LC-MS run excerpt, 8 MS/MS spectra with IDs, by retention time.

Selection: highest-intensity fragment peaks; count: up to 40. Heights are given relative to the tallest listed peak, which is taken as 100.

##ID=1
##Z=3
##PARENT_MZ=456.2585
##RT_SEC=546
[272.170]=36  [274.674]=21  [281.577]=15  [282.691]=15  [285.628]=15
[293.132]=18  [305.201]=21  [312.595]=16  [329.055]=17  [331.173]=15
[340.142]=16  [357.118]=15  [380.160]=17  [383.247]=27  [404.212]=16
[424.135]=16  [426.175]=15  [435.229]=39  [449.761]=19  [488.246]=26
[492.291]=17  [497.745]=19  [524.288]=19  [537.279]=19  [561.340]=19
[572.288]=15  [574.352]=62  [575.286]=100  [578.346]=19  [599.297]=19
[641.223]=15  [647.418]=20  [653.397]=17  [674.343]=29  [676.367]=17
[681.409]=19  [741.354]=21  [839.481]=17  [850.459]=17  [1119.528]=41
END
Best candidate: GRHKLTVSSEPR [90%]
Annotated peaks: 272.170 -> y2, 488.246 -> y4, 574.352 -> b5-18, 575.286 -> y5, 674.343 -> y6

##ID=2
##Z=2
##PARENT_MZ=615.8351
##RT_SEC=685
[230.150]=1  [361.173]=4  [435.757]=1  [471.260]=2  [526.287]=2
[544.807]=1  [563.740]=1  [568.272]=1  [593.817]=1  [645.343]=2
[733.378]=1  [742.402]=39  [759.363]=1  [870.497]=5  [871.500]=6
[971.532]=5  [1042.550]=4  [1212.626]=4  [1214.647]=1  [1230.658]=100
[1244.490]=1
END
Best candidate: STATKPYHIGR [90%]
Annotated peaks: 361.173 -> b4, 435.757 -> y7(2+), 471.260 -> b5-18, 645.343 -> y5, 742.402 -> y6, 870.497 -> y7, 871.500 -> y7 isotope, 971.532 -> y8, 1230.658 -> precursor

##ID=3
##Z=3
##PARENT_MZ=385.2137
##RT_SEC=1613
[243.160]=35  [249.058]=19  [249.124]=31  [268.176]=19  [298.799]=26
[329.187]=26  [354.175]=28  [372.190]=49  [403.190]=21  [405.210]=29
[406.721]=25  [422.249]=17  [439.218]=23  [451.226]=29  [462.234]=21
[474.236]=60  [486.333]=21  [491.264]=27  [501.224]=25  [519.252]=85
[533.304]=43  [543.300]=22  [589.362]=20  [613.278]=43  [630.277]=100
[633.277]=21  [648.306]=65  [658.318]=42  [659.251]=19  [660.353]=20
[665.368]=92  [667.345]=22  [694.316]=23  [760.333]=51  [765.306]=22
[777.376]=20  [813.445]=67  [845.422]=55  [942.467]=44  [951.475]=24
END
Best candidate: VIEFNKEFK [90%]
Annotated peaks: 405.210 -> y3-18, 406.721 -> y6(2+), 462.234 -> y7-18(2+), 533.304 -> y4-18, 665.368 -> y5

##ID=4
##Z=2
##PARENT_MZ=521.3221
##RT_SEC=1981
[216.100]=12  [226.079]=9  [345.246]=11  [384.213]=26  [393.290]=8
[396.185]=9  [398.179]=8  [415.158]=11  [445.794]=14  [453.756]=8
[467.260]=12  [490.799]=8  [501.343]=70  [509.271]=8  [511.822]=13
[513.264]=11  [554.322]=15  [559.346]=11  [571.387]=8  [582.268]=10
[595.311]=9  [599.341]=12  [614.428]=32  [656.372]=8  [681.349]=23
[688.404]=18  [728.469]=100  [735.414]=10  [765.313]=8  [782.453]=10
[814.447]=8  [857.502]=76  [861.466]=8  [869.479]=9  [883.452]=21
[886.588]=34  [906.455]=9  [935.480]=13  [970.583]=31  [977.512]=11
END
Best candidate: ALENIGVVVK [99%]
Annotated peaks: 345.246 -> y3, 501.343 -> y5, 614.428 -> y6, 728.469 -> y7, 857.502 -> y8, 970.583 -> y9

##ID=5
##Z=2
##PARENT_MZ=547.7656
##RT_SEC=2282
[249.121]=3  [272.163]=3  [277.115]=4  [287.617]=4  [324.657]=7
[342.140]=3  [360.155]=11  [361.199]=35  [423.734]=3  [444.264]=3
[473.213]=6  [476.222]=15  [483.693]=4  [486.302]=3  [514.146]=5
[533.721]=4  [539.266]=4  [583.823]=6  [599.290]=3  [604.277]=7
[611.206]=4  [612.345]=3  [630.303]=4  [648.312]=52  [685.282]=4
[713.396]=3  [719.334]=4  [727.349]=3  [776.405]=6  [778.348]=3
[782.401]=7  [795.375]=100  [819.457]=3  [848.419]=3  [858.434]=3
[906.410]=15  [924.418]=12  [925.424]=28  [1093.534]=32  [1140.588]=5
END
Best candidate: GIEFTADWR [99%]
Annotated peaks: 249.121 -> internal FT, 272.163 -> a3, 277.115 -> internal EF, 324.657 -> y5(2+), 361.199 -> y2, 476.222 -> y3, 630.303 -> y5-18, 648.312 -> y5, 778.348 -> y6-17, 795.375 -> y6, 906.410 -> y7-18, 924.418 -> y7

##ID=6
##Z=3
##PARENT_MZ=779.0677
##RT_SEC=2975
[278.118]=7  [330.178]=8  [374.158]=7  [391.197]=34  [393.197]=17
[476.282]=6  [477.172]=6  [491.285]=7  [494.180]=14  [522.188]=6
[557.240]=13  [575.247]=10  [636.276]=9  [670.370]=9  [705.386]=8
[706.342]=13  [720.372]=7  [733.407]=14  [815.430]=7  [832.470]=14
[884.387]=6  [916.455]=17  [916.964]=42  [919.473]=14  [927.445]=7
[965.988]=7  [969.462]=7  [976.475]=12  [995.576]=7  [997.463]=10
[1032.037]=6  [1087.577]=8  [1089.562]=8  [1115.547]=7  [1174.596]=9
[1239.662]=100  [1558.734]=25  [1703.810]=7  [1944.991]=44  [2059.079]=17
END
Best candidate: YNLIDSYGAVPFYVEIDKTK [99%]
Annotated peaks: 391.197 -> b3, 491.285 -> y4, 705.386 -> y12(2+), 706.342 -> b6, 733.407 -> y6, 815.430 -> y14(2+), 832.470 -> y7, 916.455 -> y16(2+), 969.462 -> a9, 997.463 -> b9, 1239.662 -> y10, 1944.991 -> y17

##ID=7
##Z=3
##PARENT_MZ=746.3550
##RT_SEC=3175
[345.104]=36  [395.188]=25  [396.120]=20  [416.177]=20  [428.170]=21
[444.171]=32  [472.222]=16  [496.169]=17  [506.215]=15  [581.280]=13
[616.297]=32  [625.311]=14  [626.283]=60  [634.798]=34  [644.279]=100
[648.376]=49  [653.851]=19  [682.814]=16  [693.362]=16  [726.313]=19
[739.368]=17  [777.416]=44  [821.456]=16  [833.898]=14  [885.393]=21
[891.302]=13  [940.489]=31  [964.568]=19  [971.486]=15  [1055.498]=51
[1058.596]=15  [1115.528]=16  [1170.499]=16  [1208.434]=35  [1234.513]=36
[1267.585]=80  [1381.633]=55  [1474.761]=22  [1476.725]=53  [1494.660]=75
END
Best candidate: DGGDVISLVNPDDYEGMTVLK [90%]
Annotated peaks: 345.104 -> b4, 416.177 -> a5, 444.171 -> b5, 616.297 -> a7, 626.283 -> b7-18, 644.279 -> b7, 648.376 -> y6, 682.814 -> y12-17(2+), 739.368 -> b8-18, 777.416 -> y7, 940.489 -> y8, 1055.498 -> y9, 1267.585 -> y11, 1381.633 -> y12

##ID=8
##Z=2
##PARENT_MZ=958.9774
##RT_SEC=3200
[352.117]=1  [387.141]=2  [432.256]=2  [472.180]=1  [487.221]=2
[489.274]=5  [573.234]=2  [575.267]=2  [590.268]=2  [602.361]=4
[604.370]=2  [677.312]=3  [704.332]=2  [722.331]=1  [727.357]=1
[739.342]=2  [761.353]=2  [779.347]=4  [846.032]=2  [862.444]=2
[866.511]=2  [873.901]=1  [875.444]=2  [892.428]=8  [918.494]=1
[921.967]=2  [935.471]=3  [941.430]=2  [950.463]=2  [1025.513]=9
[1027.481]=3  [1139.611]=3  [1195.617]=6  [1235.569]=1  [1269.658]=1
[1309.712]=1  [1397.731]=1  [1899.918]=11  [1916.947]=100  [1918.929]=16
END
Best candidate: FGSTSELGIYEMLGSGLR [90%]
Annotated peaks: 432.256 -> y4, 489.274 -> y5, 602.361 -> y6, 704.332 -> b7-18, 722.331 -> b7, 761.353 -> b8-18, 779.347 -> b8, 862.444 -> y8, 892.428 -> b9, 950.463 -> precursor-17(2+), 1025.513 -> y9, 1195.617 -> y11, 1916.947 -> precursor

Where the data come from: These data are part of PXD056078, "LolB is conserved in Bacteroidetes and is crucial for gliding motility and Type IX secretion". Organism: Flavobacterium johnsoniae. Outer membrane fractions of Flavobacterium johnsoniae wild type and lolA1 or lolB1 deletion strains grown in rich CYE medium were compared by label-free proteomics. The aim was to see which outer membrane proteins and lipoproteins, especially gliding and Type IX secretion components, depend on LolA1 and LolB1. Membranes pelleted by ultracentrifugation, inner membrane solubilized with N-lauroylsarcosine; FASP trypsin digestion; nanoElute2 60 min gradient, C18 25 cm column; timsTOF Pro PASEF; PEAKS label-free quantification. The protease used was trypsin. The spectra were recorded on timsTOF Pro.